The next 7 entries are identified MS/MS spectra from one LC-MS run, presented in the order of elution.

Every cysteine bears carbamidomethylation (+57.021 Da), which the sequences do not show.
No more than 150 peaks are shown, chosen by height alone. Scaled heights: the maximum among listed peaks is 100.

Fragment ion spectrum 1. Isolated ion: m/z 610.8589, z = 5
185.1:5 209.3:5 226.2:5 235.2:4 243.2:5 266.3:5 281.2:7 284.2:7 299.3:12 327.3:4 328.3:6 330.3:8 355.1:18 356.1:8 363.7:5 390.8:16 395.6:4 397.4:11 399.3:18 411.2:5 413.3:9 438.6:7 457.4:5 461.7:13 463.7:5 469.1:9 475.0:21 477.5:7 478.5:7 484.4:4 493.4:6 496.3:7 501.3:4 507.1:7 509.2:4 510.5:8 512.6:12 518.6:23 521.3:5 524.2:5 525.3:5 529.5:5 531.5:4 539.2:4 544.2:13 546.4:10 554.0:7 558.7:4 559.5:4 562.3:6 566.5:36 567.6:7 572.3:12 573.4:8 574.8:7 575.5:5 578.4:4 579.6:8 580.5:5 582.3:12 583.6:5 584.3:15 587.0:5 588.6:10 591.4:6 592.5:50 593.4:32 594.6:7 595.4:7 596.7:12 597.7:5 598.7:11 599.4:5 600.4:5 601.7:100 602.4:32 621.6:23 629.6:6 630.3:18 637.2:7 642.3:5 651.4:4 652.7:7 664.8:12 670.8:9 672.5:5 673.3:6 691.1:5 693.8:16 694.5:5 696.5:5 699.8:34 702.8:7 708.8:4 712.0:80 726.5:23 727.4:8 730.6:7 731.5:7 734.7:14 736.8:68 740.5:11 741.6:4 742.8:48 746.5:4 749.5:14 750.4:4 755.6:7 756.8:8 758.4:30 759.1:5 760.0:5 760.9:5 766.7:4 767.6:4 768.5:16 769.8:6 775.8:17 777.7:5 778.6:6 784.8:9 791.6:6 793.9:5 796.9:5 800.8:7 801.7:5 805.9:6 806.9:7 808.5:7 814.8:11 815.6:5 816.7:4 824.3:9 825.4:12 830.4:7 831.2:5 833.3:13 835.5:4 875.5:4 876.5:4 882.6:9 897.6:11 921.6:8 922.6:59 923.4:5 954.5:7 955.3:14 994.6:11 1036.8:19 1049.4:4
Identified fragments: 566.5 y9²⁺, 630.3 y10²⁺, 712.0 y11²⁺, 768.5 y12²⁺, 833.3 y13²⁺, 897.6 y14²⁺, 955.3 y15²⁺, 670.8 y16³⁺, 699.8 y17³⁺, 742.8 y18³⁺, 299.3 b5²⁺, 825.4 b7, 413.3 b7²⁺, 954.5 b8, 693.8 b12²⁺, 758.4 b13²⁺, 814.8 b14²⁺, 749.5 b13-H2O²⁺
Match: DTHENEVESTDEEIYQSEDNHQEHK(+8.01) 99%
Share of listed intensity explained: 23%
Bond coverage: 11 of 24

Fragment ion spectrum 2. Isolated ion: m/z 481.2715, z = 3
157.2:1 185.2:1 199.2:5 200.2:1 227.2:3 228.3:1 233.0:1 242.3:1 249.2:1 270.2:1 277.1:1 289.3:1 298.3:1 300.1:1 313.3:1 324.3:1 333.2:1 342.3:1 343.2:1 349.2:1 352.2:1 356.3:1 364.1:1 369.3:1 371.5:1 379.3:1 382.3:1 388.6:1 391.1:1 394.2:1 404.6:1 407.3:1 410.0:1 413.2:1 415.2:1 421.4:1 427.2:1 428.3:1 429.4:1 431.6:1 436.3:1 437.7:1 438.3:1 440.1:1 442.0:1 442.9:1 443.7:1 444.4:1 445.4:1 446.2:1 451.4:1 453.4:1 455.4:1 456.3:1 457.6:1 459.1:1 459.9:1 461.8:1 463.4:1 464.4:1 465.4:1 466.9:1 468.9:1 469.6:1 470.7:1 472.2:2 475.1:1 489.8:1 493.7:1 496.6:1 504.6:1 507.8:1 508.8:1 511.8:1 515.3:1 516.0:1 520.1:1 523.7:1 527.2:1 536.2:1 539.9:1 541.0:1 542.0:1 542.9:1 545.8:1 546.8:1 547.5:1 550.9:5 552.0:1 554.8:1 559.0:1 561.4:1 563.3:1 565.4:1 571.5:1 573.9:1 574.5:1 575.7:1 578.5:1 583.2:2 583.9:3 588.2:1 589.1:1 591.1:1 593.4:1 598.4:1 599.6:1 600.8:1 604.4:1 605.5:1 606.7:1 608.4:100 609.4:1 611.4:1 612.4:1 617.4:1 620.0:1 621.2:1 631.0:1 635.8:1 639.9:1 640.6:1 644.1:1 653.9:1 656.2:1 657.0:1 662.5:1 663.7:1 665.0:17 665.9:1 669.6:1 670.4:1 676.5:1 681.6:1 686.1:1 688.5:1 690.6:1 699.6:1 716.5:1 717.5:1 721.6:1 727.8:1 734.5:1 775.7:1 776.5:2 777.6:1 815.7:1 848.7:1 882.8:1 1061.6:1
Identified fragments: 550.9 y9²⁺, 608.4 y10²⁺, 665.0 y11²⁺, 227.2 b2, 199.2 a2
Match: IIDAFGMR(+10.01)PYIK(+8.01) 90%
Share of listed intensity explained: 69%
Bond coverage: 3 of 11

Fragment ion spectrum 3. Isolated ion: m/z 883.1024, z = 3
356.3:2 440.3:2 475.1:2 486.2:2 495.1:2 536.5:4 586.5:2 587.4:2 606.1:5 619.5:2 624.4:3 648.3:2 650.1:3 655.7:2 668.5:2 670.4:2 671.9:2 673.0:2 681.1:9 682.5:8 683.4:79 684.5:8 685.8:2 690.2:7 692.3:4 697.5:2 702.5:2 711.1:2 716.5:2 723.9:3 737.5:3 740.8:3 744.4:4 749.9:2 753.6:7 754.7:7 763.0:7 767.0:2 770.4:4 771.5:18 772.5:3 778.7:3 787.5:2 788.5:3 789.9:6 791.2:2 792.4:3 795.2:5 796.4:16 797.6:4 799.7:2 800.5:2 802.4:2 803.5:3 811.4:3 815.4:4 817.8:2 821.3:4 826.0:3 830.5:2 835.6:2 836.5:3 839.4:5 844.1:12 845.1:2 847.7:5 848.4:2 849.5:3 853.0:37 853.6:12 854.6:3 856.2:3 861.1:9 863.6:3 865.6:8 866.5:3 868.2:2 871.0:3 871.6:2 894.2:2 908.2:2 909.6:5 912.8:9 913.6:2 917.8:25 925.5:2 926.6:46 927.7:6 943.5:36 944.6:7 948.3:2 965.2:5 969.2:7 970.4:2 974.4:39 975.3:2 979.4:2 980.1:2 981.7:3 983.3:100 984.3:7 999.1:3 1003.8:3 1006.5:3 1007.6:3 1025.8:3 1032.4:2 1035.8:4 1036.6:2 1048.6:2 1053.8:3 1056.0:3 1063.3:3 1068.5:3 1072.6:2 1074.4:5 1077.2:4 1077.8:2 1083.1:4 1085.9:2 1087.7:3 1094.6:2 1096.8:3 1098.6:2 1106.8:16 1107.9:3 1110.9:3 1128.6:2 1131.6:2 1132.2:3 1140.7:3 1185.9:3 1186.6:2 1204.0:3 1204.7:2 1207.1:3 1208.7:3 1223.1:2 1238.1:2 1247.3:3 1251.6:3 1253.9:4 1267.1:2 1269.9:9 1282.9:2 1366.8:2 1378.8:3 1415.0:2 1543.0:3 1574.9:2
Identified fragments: 683.4 y6, 796.4 y7, 943.5 y8, 1106.8 y9, 1269.9 y10, 999.1 y18²⁺, 1006.5 b10, 1208.7 b12, 1378.8 b14, 771.5 b15²⁺, 853.0 b16²⁺, 926.6 b17²⁺, 983.3 b18²⁺, 925.5 y8-H2O, 681.1 b14-H2O²⁺, 844.1 b16-H2O²⁺, 917.8 b17-H2O²⁺ or b17-NH3²⁺, 974.4 b18-H2O²⁺ or b18-NH3²⁺, 684.5 y6 M+1, 797.6 y7 M+1, 944.6 y8 M+1, 1107.9 y9 M+1
Match: HQLSGQGGIQSDGLYYFIPSEQSK(+8.01) 99%
Share of listed intensity explained: 54%
Bond coverage: 8 of 23

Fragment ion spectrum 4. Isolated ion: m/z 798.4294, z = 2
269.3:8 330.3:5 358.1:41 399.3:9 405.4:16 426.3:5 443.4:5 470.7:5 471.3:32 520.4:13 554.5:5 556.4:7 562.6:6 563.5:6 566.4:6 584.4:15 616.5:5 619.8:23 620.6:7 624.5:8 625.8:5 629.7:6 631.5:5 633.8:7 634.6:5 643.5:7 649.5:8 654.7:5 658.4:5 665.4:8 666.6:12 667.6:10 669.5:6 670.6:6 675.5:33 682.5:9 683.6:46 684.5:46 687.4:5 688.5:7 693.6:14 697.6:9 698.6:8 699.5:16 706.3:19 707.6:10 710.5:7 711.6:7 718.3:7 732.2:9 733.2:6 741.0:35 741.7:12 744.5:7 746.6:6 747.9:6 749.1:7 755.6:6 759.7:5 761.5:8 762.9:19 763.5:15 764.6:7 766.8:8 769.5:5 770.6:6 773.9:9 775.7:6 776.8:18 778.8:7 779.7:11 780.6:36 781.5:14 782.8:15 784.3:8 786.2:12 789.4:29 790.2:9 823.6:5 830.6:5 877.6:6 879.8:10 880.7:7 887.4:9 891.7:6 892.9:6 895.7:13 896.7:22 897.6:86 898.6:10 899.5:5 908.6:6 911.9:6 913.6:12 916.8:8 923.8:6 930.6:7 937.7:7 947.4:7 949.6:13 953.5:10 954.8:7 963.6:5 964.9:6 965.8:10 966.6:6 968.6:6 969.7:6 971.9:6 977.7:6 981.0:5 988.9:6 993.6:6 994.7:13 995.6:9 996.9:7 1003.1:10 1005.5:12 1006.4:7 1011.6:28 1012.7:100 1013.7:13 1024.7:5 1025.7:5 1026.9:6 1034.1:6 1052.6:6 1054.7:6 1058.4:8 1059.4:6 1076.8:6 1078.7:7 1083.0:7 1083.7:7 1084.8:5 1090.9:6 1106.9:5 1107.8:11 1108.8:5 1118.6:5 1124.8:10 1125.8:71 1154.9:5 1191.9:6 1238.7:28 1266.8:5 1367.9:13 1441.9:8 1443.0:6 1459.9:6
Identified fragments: 269.3 y2, 405.4 y3, 520.4 y4, 683.6 y5, 897.6 y7, 1012.7 y8, 1125.8 y9, 1238.7 y10, 1367.9 y11, 684.5 y11²⁺, 741.0 y12²⁺, 358.1 b3, 471.3 b4, 584.4 b5, 699.5 b6, 913.6 b8, 1076.8 b9, 1441.9 b12, 665.4 y5-H2O, 675.5 y11-H2O²⁺, 566.4 b5-H2O, 330.3 a3, 443.4 a4, 556.4 a5, 898.6 y7 M+1, 1013.7 y8 M+1, 1443.0 b12 M+1
Match: DIELLDTLYDK(+8.01)NK(+8.01) 99%
Share of listed intensity explained: 40%
Bond coverage: 11 of 12

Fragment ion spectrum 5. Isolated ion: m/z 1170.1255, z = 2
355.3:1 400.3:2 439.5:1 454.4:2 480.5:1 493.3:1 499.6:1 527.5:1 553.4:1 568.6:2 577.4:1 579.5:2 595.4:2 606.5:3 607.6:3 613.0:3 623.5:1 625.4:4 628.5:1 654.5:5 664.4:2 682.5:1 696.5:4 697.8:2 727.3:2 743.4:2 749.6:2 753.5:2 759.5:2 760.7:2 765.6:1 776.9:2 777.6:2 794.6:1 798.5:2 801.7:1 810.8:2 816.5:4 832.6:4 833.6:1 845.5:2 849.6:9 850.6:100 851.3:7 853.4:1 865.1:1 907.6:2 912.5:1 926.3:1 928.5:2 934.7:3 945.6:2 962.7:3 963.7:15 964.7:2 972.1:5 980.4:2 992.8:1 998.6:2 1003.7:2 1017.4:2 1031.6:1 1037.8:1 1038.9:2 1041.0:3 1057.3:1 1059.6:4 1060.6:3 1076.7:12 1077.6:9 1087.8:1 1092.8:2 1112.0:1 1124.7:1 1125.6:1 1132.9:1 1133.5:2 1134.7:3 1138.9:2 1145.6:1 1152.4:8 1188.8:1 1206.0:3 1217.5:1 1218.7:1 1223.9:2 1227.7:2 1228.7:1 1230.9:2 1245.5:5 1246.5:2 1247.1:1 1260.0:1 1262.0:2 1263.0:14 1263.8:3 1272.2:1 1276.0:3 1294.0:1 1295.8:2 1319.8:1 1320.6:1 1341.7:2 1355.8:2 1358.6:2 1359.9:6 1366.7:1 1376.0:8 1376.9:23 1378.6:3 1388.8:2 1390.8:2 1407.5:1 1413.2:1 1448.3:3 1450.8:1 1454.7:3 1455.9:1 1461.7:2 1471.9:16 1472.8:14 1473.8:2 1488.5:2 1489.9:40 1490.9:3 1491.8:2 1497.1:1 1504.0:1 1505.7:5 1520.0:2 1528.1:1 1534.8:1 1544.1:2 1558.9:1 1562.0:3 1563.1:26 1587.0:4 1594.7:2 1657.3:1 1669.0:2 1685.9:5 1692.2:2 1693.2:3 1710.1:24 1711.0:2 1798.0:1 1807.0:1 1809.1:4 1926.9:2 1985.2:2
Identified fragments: 454.4 y4, 654.5 y6, 850.6 y8, 1076.7 y10, 1206.0 y11, 1263.0 y12, 1563.1 y15, 1710.1 y16, 1809.1 y17, 1134.7 b11, 1489.9 b14, 1587.0 b15, 1685.9 b16, 832.6 y8-H2O, 759.5 b7-H2O, 816.5 b8-H2O, 1059.6 b10-H2O, 1471.9 b14-H2O, 963.7 y9 or b9, 1376.9 y13 or b13, 1490.9 b14 M+1, 1711.0 y16 M+1
Match: IGMTQVFGENGELIPVTVVEAK(+8.01) 99%
Share of listed intensity explained: 53%
Bond coverage: 10 of 21

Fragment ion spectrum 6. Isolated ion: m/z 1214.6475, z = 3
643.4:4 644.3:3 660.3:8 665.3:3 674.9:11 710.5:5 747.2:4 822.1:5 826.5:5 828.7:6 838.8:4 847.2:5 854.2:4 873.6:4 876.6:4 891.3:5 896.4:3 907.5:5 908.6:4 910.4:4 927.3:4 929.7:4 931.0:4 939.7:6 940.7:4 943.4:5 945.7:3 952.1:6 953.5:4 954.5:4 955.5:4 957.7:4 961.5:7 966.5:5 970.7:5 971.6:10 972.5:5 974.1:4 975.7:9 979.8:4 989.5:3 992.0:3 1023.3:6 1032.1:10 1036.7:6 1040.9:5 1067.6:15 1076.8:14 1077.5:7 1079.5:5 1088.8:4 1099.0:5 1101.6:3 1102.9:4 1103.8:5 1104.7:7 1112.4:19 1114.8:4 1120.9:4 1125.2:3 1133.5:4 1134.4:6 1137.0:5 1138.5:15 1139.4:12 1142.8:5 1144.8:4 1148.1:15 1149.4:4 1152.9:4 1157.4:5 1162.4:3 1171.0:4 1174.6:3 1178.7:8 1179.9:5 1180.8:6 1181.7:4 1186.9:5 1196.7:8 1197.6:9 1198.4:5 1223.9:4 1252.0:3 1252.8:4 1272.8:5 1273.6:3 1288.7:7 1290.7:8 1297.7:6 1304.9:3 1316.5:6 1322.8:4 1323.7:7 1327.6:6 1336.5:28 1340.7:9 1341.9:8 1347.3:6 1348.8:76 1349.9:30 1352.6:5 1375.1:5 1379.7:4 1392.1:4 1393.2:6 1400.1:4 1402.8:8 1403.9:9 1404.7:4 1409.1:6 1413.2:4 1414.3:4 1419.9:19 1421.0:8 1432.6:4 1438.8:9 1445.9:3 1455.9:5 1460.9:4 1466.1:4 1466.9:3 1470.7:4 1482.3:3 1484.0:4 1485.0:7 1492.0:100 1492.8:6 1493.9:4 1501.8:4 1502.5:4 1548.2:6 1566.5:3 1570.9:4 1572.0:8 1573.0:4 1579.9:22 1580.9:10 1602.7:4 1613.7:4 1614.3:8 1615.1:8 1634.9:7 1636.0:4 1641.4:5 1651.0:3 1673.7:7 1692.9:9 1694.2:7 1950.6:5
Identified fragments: 826.5 y8, 1067.6 y10, 1348.8 y13, 674.9 y13²⁺, 1419.9 y14, 1579.9 y15, 1692.9 y16, 1336.5 y25²⁺, 1492.0 y28²⁺, 660.3 b6, 971.6 b9, 1634.9 b15, 975.7 b18²⁺, 1032.1 b19²⁺, 1112.4 b20²⁺, 643.4 b6-NH3, 953.5 b9-H2O, 972.5 b9 M+1, 1349.9 y13 M+1, 1421.0 y14 M+1, 1580.9 y15 M+1, 1636.0 b15 M+1
Match: DFVNALPTLPDSK(+8.01)EVESVICAPAIQLDALTTAVK(+8.01) 90%
Share of listed intensity explained: 38%
Bond coverage: 9 of 33

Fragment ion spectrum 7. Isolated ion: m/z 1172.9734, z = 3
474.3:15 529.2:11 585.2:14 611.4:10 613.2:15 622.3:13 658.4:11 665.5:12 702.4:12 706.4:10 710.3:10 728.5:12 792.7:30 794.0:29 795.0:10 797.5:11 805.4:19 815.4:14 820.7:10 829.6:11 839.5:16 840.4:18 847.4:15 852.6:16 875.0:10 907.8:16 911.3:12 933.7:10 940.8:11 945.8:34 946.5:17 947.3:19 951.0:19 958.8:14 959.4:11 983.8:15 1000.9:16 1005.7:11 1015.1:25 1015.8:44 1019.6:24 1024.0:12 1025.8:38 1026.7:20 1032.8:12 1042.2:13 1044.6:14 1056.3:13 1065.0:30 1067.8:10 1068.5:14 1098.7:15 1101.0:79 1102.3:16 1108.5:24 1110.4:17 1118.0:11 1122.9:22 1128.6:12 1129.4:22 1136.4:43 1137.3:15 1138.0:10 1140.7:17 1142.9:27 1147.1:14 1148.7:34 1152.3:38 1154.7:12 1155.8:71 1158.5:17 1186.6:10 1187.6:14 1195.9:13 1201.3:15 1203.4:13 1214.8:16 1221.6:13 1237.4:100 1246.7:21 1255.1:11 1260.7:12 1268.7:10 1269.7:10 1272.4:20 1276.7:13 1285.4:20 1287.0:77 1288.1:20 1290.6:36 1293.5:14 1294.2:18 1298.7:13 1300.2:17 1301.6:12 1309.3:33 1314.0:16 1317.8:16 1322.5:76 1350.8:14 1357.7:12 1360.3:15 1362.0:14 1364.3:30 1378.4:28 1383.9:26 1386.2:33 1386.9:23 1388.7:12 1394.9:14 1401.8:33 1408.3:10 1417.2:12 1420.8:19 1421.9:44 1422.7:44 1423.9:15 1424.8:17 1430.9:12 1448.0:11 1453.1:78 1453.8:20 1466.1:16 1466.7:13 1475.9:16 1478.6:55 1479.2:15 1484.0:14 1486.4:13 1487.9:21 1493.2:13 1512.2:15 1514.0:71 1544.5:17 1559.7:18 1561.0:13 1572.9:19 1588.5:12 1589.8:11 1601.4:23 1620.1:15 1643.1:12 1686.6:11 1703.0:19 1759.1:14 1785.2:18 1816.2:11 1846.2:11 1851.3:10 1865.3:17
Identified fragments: 585.2 y5, 829.6 y7, 1025.8 y9, 958.8 y17²⁺, 1015.8 y18²⁺, 1065.0 y19²⁺, 1101.0 y20²⁺, 1136.4 y21²⁺, 1237.4 y23²⁺, 1287.0 y24²⁺, 1322.5 y25²⁺, 1386.2 y26²⁺, 1421.9 y27²⁺, 1478.6 y28²⁺, 1514.0 y29²⁺, 1044.6 b11, 1317.8 b14, 1388.7 b15, 1487.9 b16, 1466.7 b29²⁺, 792.7 b17-H2O²⁺, 1246.7 b13 or b25²⁺, 1026.7 y9 M+1
Match: GMQSSALAQAVMAAAVNIDNLSVIK(+8.01)PVIMPVAYK(+8.01) 90%
Share of listed intensity explained: 29%
Bond coverage: 15 of 33

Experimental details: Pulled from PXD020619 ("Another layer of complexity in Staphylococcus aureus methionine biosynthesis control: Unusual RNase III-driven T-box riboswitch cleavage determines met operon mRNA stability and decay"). Sample species: Staphylococcus aureus subsp. aureus str. Newman. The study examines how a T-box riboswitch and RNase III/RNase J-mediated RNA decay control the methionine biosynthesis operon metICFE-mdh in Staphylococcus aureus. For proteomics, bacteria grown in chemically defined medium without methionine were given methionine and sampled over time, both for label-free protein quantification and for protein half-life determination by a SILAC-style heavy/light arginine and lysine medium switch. Protein digestion was performed with trypsin. Note that fragmentation was by CID. Fragment masses are of low resolution, good to about 0.5 m/z.